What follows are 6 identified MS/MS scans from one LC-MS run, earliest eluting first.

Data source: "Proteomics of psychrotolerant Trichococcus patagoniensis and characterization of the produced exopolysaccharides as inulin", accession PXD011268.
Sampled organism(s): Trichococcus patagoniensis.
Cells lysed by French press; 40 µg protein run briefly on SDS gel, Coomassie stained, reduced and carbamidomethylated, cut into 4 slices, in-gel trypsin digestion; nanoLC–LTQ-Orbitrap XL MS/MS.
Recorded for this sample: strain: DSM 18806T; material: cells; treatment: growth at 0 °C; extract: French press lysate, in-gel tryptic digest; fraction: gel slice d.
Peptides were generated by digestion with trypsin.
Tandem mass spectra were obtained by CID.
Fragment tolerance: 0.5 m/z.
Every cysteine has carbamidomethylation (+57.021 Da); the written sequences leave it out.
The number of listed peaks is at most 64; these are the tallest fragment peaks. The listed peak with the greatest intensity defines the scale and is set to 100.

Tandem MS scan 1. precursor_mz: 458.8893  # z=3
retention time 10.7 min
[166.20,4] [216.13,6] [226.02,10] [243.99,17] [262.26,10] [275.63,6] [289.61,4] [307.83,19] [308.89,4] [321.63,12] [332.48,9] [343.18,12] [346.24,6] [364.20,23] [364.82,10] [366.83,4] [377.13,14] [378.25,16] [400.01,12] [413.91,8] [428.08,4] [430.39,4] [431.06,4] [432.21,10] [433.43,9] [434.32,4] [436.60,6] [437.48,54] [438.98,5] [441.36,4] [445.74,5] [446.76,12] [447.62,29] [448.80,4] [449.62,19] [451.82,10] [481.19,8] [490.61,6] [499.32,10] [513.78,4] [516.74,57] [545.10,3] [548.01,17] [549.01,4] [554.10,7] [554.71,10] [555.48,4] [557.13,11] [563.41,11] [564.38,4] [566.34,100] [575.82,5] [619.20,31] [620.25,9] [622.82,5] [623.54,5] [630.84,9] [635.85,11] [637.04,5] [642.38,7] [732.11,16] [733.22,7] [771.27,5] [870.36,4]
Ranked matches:
* NEVAAVREEDDK	0.99
Mass error: +2.7 ppm
Matched peaks: 216.13 = a2+; 226.02 = b2-H2O+; 243.99 = b2+; 262.26 = y2+; 343.18 = b3+; 377.13 = y3+; 378.25 = y10+++; 445.74 = y7++; 481.19 = y8++; 516.74 = y9++; 557.13 = b10++ or y10-H2O++; 566.34 = y10++; 630.84 = y11++

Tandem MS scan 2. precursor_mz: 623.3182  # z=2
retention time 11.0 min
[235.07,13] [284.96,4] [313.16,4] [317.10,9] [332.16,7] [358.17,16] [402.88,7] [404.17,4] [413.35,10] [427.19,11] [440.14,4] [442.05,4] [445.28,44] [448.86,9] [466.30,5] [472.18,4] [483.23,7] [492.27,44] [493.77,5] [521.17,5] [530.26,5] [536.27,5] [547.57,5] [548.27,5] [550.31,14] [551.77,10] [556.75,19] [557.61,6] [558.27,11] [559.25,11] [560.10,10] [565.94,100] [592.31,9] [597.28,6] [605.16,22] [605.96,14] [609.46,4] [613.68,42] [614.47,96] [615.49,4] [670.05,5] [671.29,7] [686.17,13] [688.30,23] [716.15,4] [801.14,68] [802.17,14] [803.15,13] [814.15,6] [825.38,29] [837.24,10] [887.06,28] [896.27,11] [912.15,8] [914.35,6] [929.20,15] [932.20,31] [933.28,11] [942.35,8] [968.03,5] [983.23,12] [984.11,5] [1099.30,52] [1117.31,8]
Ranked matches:
* DFSAHQDKGLK	0.99
Mass error: +5.5 ppm
Matched peaks: 235.07 = a2+; 317.10 = y3+; 332.16 = b3-H2O+; 413.35 = y7++; 427.19 = y4-H2O+; 445.28 = y4+; 448.86 = y8++; 492.27 = y9++; 550.31 = b10++; 558.27 = b5+; 565.94 = y10++; 614.47 = precursor-H2O++; 671.29 = y6-NH3+; 686.17 = b6+; 688.30 = y6+; 801.14 = b7+; 802.17 = b7+ 13C; 825.38 = y7+; 896.27 = y8+; 912.15 = b8-NH3+; 929.20 = b8+; 983.23 = y9+; 984.11 = y9+ 13C; 1099.30 = b10+

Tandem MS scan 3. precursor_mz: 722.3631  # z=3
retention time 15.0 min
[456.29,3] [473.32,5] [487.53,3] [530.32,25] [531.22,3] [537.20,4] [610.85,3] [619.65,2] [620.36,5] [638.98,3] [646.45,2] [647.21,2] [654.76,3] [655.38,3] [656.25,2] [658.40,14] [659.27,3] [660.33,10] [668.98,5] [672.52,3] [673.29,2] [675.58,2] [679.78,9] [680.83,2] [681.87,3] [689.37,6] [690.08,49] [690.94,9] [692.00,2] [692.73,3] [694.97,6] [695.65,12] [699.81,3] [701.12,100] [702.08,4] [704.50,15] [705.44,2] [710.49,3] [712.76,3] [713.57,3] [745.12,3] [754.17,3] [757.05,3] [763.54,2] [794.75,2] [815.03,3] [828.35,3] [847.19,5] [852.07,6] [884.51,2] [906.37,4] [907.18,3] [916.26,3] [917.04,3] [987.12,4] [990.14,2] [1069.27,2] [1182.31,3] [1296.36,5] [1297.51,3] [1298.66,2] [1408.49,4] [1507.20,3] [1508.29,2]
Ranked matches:
* VSM[+15.9949]ENGM[+15.9949]KTVEVAVKGPGSGR	0.99
Mass error: +2.7 ppm
Matched peaks: 473.32 = y5+; 530.32 = y6+; 531.22 = y6+ 13C; 658.40 = y7+; 659.27 = y7+ 13C; 660.33 = b12-H2O++ or y19+++; 704.50 = b13++; 847.19 = b16++; 852.07 = y17++; 990.14 = y19++

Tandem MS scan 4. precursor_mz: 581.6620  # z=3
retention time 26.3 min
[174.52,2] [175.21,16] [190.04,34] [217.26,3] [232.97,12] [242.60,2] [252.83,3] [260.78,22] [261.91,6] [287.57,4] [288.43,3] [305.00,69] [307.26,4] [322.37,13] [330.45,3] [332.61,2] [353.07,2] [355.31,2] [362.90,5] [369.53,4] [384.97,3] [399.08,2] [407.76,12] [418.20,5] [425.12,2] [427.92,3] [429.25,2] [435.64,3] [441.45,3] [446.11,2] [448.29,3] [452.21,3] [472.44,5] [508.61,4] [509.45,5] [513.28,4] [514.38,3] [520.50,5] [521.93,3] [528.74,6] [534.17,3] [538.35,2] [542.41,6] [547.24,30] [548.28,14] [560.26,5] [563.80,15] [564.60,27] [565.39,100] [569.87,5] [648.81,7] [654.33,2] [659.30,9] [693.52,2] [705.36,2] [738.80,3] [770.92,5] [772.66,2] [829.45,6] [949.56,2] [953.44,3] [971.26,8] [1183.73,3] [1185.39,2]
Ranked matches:
* SDLNKLENGIVIDGKK	0.90
Mass error: +3.9 ppm
Matched peaks: 175.21 = a2+; 429.25 = y4-H2O+; 472.44 = y9++; 560.26 = y5+; 659.30 = y6+; 770.92 = y14++; 829.45 = y8+; 971.26 = b9+; 1183.73 = b11+

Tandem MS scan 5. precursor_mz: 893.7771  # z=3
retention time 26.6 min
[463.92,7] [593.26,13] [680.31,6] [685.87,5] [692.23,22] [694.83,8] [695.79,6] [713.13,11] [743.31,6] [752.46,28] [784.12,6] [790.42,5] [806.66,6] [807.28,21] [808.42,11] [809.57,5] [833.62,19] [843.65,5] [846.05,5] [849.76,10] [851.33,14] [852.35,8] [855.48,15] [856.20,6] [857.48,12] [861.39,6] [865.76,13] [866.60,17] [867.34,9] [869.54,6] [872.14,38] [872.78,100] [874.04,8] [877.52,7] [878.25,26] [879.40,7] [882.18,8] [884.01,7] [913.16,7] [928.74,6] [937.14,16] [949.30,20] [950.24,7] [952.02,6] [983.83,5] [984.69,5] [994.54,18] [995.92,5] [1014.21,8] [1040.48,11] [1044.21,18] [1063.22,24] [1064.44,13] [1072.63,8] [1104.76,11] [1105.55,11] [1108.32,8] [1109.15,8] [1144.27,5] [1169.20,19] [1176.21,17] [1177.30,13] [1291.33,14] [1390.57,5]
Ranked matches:
* DQVKEIAETKM[+15.9949]VDLNAADVEAAM[+15.9949]R	0.99
Mass error: +7.6 ppm
Matched peaks: 593.26 = y5+; 692.23 = y6+; 694.83 = b12++; 713.13 = b6+; 743.31 = b13-H2O++; 752.46 = b13++; 784.12 = b7+; 807.28 = y7+; 808.42 = y7+ 13C; 833.62 = y15++; 855.48 = y23+++; 865.76 = b15++; 878.25 = y8+; 879.40 = y8+ 13C; 884.01 = y16++; 913.16 = b8+; 937.14 = b17++; 949.30 = y9+; 950.24 = y9+ 13C; 983.83 = y18++; 994.54 = b18++; 1014.21 = b9+; 1040.48 = y19++; 1044.21 = b19++; 1063.22 = y10+; 1104.76 = y20++; 1108.32 = b20++; 1169.20 = y21++; 1176.21 = y11+; 1177.30 = y11+ 13C; 1291.33 = y12+; 1390.57 = y13+

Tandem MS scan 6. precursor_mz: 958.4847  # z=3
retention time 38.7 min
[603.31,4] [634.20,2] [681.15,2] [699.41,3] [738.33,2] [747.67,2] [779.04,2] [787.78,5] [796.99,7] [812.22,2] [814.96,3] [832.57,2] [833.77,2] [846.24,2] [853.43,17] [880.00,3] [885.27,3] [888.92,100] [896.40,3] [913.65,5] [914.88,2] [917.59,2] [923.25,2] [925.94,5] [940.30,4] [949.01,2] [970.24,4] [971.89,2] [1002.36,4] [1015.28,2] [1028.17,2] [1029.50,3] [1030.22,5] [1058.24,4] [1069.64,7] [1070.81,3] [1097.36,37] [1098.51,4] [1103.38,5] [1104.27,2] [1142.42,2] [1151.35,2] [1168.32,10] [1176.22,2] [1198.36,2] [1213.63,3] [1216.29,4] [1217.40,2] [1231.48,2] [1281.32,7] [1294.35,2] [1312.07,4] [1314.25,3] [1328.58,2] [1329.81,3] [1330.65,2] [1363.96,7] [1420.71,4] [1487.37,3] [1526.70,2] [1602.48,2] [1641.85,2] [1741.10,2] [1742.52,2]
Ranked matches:
* NNGGGHANHSLFWTVLAPNAGGEPTGAVK	0.90
Mass error: +11.1 ppm
Matched peaks: 853.43 = b16++; 888.92 = b17++; 1058.24 = b21++; 1097.36 = y12+; 1098.51 = y12+ 13C; 1168.32 = y13+; 1281.32 = y14+; 1363.96 = b28++